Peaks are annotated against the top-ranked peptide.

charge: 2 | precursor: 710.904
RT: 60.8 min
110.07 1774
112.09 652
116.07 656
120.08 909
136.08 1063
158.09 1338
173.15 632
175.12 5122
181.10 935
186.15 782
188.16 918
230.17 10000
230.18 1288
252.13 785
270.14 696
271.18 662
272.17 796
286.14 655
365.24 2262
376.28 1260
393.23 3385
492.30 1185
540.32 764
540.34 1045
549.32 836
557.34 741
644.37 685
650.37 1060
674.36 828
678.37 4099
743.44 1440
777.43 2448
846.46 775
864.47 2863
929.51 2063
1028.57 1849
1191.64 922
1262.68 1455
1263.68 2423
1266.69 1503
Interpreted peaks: {"175.12": "y1", "557.34": "y5", "644.37": "y6", "743.44": "y7", "929.51": "y9", "1028.57": "y10", "393.23": "b1", "492.30": "b2", "549.32": "b3", "678.37": "b4", "777.43": "b5", "864.47": "b6", "158.09": "y1-NH3", "271.18": "y2-NH3", "540.32": "y5-NH3", "846.46": "b6-H2O", "365.24": "a1", "650.37": "a4", "252.13": "int(PTA-H2O)", "270.14": "int(PTA)", "286.14": "int(VGE)", "112.09": "imm. R-NH3", "136.08": "imm. Y", "230.17": "cleaved tag"}
Matches: {"[TMT6plex]-YVGEVSPTALR": "99%"}
Modified residues: a TMT 6/10/11-plex tag on the N-terminus
Calculated monoisotopic mass: 1419.7925 Da
Protein: Solute carrier family 2, facilitated glucose transporter member 1 (SLC2A1, P11166)
Position in protein: 143-153
Measured neutral mass: 1419.793 Da
Residues the ladder does not order: P7-L10

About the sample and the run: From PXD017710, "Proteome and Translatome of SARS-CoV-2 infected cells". This one is from Homo sapiens. Experimental condition: run type: fraction series; material: cells; fraction: 3. Protease: trypsin. Fragment spectra were generated by HCD and measured on Q Exactive HF.